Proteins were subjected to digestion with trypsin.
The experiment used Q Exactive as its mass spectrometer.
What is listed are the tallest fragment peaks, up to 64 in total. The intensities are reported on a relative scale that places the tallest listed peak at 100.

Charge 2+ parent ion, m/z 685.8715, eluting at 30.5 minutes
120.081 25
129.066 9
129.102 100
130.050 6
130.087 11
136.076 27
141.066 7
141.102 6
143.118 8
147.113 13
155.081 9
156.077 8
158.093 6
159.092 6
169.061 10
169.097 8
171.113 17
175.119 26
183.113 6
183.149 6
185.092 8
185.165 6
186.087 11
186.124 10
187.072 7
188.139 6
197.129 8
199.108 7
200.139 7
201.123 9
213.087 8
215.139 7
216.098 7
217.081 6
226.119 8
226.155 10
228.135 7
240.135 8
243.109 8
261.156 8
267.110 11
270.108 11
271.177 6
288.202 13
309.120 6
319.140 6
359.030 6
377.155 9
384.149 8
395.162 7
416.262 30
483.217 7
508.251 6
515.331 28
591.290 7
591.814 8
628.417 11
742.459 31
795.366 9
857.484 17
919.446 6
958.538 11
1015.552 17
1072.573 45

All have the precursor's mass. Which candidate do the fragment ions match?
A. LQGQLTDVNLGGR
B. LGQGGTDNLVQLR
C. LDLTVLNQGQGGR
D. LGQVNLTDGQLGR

Pick B, LGQGGTDNLVQLR.

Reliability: 99%
Assigned peaks: 143.118 [a2]; 158.093 [y1-NH3]; 171.113 [b2]; 175.119 [y1]; 216.098 [internal-GGT]; 243.109 [internal-GQG]; 271.177 [a3]; 288.202 [y2]; 416.262 [y3]; 515.331 [y4]; 591.814 [y11-H2O^2]; 628.417 [y5]; 742.459 [y6]; 857.484 [y7]; 958.538 [y8]; 1015.552 [y9]; 1072.573 [y10]